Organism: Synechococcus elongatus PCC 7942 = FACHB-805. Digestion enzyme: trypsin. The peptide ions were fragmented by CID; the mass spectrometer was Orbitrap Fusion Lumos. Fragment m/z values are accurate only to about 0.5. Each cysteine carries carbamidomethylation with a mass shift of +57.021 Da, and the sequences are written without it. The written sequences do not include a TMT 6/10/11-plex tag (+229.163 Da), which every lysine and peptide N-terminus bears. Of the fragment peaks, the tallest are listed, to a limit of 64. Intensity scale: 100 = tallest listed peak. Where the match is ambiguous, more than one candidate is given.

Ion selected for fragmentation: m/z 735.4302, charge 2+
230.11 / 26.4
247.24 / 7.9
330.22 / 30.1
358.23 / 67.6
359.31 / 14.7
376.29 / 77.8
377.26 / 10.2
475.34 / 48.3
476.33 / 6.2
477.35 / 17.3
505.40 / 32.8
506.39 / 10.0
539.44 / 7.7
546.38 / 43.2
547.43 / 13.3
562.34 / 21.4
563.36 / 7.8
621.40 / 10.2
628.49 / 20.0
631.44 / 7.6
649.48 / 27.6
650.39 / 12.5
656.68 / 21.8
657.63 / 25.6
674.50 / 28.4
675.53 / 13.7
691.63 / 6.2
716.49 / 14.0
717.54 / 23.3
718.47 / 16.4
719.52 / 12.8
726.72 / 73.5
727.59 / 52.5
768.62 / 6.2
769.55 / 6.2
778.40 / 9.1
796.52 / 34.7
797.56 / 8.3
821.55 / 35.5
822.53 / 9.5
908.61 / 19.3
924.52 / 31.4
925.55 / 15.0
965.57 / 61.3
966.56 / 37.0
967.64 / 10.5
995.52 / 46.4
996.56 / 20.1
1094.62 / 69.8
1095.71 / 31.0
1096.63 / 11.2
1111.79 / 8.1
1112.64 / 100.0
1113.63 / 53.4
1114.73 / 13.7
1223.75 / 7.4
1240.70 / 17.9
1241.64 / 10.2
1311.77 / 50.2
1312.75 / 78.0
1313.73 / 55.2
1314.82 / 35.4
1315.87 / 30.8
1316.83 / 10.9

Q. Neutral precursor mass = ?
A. In daltons, 1468.846, from (m/z − 1.00728) × 2.

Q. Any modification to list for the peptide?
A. No, there is none to report.

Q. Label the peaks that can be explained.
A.
376.29: y1
475.34: y2
546.38: y3
674.50: y4
821.55: y5
908.61: y6
965.57: y7
1112.64: y8
358.23: b1
505.40: b2
562.34: b3
649.48: b4
796.52: b5
924.52: b6
995.52: b7
1094.62: b8
631.44: b4-H2O
778.40: b5-H2O
330.22: a1
477.35: a2
621.40: a4
726.72: p-H2O++
377.26: y1 isotope
476.33: y2 isotope
506.39: b2 isotope
547.43: y3 isotope
563.36: b3 isotope
650.39: b4 isotope
675.53: y4 isotope
797.56: b5 isotope
822.53: y5 isotope
925.55: b6 isotope
966.56: y7 isotope
996.56: b7 isotope
1095.71: b8 isotope
1113.63: y8 isotope

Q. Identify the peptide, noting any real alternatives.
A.
  QFGSFQAVK (very high)

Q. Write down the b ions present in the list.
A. b1, b2, b3, b4, b5, b6, b7 and b8.

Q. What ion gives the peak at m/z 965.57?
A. m/z 965.57, ion y7, the last 7 residues (GSFQAVK), charge 1+.

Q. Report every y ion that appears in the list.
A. y1, y2, y3, y4, y5, y6, y7 and y8.

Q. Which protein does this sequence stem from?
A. Sulfate/thiosulfate import ATP-binding protein CysA (cysA, P14788), residues 17 to 25.